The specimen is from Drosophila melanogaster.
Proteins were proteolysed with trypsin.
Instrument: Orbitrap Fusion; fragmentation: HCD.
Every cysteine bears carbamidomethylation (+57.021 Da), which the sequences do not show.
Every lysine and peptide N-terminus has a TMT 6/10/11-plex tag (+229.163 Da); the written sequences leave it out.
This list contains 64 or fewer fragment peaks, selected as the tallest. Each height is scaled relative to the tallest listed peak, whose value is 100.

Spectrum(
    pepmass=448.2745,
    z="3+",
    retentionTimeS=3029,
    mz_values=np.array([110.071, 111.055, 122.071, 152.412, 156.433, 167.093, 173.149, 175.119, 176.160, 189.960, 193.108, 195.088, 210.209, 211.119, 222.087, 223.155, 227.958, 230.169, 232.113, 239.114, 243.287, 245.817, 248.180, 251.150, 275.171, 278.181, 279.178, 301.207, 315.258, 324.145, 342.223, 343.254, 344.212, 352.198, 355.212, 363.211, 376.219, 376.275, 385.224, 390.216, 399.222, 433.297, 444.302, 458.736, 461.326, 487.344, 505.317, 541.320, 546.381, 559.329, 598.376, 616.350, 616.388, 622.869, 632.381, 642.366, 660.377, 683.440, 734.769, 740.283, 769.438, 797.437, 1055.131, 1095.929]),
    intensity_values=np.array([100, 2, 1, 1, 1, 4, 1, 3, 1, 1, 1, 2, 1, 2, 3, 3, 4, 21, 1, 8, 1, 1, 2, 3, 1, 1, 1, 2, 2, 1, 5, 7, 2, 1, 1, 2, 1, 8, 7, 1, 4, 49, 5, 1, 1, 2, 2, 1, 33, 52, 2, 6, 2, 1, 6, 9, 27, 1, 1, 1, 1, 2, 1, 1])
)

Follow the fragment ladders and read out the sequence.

A neutral mass of 1341.802 Da follows from the precursor at m/z 448.2745 with charge 3+.

Reading from the C-terminal end, the y series starts at water plus a proton (19.018):
y1 376.275: +357.257 = K(+229.16)
y2 433.297: +57.022 = G
y3 546.381: +113.084 = L/I
y4 683.440: +137.059 = H
The last y ion falls 659.37 short of MH+, which corresponds to an unresolved gap

With a proton (1.007) as the starting point, the b ladder from the N-terminus reads:
b1 343.254: +342.247 = L/I with the terminal +229.16
b2 444.302: +101.048 = T
b3 559.329: +115.027 = maybe D
b4 660.377: +101.048 = T
b5 797.437: +137.060 = H
Between the last b ion and the whole peptide (MH+ - H2O): 527.36 = an unresolved gap

These steps get as far as LT<115.027>THLGK, leaving the gaps open. Each L may be isoleucine.

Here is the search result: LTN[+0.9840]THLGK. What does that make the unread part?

The gap of 115.027 is N[+0.9840], calculated 115.027.
The peptide's calculated mass is 1341.802 Da.

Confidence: 99%
Peak labels: 376.28: y1+, 433.30: y2+, 546.38: y3+, 683.44: y4+, 342.22: y4++, 343.25: b1+, 444.30: b2+, 559.33: b3+, 660.38: b4+, 797.44: b5+, 399.22: b5++, 541.32: b3-H2O+, 642.37: b4-H2O+, 390.22: b5-H2O++, 315.26: a1+, 632.38: a4+, 769.44: a5+, 211.12: internal TH-CO, 223.16: internal HL-CO, 239.11: internal TH, 251.15: internal HL, 352.20: internal THL, 110.07: immonium H, 230.17: tag ion